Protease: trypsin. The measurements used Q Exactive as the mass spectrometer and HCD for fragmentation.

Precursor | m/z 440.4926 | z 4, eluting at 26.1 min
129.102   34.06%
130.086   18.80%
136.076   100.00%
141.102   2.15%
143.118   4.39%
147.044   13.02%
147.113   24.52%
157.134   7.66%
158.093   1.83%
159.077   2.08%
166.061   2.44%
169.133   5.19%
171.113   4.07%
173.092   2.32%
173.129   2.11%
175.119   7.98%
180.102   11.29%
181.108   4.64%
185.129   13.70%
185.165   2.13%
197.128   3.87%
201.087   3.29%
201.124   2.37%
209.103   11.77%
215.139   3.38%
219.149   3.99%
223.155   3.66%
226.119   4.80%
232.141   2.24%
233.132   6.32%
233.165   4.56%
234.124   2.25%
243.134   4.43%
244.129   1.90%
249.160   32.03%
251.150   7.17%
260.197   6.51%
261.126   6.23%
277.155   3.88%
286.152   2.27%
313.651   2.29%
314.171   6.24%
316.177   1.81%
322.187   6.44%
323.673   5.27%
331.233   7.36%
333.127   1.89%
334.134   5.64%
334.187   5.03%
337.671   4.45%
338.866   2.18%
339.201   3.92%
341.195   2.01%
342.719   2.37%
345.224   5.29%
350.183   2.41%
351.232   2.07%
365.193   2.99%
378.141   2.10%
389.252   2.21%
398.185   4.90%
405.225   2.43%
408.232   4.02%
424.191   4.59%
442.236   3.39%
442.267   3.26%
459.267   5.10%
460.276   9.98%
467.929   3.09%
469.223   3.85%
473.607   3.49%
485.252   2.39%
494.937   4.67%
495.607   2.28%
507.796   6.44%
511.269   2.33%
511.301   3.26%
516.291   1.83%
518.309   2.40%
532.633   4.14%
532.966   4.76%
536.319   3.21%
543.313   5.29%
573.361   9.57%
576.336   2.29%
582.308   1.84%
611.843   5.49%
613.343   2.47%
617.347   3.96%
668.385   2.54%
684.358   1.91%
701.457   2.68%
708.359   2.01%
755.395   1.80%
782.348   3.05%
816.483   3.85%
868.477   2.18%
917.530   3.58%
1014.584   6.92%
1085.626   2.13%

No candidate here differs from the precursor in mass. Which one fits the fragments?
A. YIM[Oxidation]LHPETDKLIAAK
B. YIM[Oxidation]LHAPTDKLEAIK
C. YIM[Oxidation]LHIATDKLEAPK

B fits best. The counts of b and y ions that match are 11 for A, 23 for B and 11 for C.

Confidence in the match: 99%
Assigned peaks:
y1-H2O	129.102
y1-NH3	130.086
immonium Y	136.076
y1	147.113
int. AI-CO	157.134
int. EA-CO	173.092
int. HA-CO	181.108
int. AI	185.129
int. EA	201.087
int. HA	209.103
int. LE-CO	215.139
int. LH-CO	223.155
int. IM[Oxidation]-CO	233.132
int. LE	243.134
int. DK	244.129
a2	249.160
int. LH	251.150
y2	260.197
int. IM[Oxidation]	261.126
b2	277.155
int. LEA	314.171
int. LHA	322.187
y3	331.233
b5²⁺	337.671
y9³⁺	338.866
y6-NH3²⁺	342.719
y6²⁺	351.232
int. M[Oxidation]LH	398.185
y11³⁺	408.232
b3	424.191
y4-H2O	442.267
y8²⁺	459.267
y4	460.276
int. M[Oxidation]LHA	469.223
y13³⁺	494.937
y9²⁺	507.796
int. IM[Oxidation]LH	511.269
y14³⁺	532.633
y14³⁺ isotope	532.966
y10²⁺	543.313
y5	573.361
y11²⁺	611.843
y12²⁺	668.385
int. PTDKLE	684.358
y6	701.457
y7	816.483
y8	917.530
y9	1014.584
y10	1085.626